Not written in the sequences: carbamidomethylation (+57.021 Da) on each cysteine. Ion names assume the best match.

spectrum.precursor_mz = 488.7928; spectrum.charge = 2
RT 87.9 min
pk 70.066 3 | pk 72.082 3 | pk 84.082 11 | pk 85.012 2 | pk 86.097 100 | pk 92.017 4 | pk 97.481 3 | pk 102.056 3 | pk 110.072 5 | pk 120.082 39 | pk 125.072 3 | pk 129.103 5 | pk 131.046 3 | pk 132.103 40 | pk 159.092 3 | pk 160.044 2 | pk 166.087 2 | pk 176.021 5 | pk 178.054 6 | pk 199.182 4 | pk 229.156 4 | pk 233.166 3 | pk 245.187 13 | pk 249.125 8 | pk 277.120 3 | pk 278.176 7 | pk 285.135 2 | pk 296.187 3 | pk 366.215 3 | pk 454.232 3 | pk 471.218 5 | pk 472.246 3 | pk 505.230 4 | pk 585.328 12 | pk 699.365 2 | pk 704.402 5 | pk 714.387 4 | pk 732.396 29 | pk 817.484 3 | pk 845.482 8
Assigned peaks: 132.103 (y1), 245.187 (y2), 472.246 (b4), 585.328 (b5), 732.396 (b6), 845.482 (b7), 454.232 (b4-H2O), 714.387 (b6-H2O), 704.402 (a6), 817.484 (a7), 505.230 (int. EDLF), 72.082 (imm. V), 84.082 (imm. K-NH3), 86.097 (imm. L/I), 102.056 (imm. E), 120.082 (imm. F)
Call: KVEDLFLL
Est. probability: 95%
Share of listed intensity explained: 76%
Bonds covered: 4 of 7
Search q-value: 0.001
Precursor neutral mass: 975.571 Da
Cleavage: one end was not made by the enzyme

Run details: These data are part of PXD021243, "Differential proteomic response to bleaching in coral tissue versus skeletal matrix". Conditions of this sample: organism: Montipora capitata; material: skeletal matrix; treatment: non-bleached. Enzyme used for proteolysis: trypsin. Peptides were fragmented with HCD and the spectra were recorded on Q Exactive.